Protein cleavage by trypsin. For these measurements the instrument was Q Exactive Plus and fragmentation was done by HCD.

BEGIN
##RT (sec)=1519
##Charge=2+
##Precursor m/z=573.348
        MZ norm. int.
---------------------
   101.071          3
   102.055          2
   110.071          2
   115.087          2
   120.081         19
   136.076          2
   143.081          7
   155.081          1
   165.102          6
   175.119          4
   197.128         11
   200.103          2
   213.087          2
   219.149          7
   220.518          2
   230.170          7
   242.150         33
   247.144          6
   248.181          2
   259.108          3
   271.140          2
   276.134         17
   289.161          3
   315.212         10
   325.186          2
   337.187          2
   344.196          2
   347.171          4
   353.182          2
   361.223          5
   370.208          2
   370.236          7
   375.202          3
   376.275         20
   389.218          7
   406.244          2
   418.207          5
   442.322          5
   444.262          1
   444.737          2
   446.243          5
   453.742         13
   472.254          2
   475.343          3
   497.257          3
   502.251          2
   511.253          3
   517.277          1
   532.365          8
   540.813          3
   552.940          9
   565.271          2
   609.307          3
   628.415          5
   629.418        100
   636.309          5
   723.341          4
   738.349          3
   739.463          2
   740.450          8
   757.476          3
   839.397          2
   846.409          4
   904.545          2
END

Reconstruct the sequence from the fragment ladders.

Precursor at m/z 573.348 and 2+, hence neutral mass 1144.681 Da.

The y ladder begins at 19.018 (water plus a proton) and is read from the C-terminus:
y1 376.275: +357.257 = K(+229.16)
y2 475.343: +99.068 = V
y3 532.365: +57.022 = G
y4 629.418: +97.053 = P
y5 757.476: +128.058 = Q
y6 904.545: +147.069 = F
How far from the last y ion to MH+? 241.14 = maybe L/I + Q; order not shown

For the b series, read from the N-terminus and start from a proton (1.007):
b2 143.081: +142.074 = perhaps A + A
b3 242.150: +99.069 = V
b4 389.218: +147.068 = F
b5 517.277: +128.059 = Q

Reading, N- to C-terminus: {142.074}VFQPGVK[TMT6plex] (unresolved stretches are given as masses).

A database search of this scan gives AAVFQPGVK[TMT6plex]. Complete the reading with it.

The gap of 142.074 is AA, calculated 142.074.
The whole peptide comes to 1144.681 Da, against 1144.681 measured.

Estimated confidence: 99%
Marked peaks:
ion	m/z
y1+	376.275
y2+	475.343
y3+	532.365
y4+	629.418
y4++	315.212
y5+	757.476
y6+	904.545
b2+	143.081
b3+	242.150
b4+	389.218
b5+	517.277
y5-NH3+	740.450
y6-NH3++	444.262
a2+	115.087
a4+	361.223
internal PG	155.081
internal VF-CO	219.149
internal VF	247.144
internal FQ	276.134
internal VFQ	375.202
internal AVFQ	446.243
internal VFQP	472.254
imm. Q	101.071
imm. F	120.081
cleaved tag	230.170